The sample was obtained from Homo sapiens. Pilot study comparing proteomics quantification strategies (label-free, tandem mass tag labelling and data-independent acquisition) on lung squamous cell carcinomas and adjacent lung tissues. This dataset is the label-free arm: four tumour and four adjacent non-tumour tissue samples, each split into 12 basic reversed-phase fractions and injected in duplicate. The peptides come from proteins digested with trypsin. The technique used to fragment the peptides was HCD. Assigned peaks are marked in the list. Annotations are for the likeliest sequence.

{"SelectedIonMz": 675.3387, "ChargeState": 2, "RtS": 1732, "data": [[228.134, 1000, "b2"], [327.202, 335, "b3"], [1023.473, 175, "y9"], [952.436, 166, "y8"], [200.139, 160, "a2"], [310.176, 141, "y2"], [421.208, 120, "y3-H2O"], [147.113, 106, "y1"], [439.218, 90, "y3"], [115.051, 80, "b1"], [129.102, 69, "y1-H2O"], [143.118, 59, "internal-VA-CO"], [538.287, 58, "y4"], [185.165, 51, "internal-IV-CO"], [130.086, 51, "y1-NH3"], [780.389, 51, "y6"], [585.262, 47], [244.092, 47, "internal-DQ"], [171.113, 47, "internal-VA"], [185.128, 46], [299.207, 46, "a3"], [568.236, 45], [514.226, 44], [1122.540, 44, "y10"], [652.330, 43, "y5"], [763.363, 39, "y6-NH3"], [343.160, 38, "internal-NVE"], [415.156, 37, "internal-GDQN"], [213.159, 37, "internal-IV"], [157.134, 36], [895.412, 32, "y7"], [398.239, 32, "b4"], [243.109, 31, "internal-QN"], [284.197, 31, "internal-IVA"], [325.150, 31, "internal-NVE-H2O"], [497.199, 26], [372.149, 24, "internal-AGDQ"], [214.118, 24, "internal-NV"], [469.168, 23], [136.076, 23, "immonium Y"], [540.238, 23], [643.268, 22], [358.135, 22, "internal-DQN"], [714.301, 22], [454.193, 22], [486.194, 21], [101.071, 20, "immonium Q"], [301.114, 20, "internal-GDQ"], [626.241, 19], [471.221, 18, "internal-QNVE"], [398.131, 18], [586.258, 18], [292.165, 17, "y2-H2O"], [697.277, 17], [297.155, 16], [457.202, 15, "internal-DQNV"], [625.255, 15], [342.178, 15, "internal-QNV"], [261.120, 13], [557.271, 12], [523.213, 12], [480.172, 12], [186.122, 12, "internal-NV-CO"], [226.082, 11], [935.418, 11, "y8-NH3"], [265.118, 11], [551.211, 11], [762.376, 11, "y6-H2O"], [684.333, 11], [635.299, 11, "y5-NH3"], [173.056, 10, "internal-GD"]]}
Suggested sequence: (carb)-AIVAGDQNVEYK, probability 99%
Mods: carbamylation on the N-terminus | Formula: C58H92N16O21 | Calculated mass: 1348.6623 Da | Precursor error: +0.4 ppm | From protein: Four and a half LIM domains protein 1 (FHL1, Q13642) | Residues: 107-118 | Taxon: Homo sapiens | Residues whose order the peaks leave open: none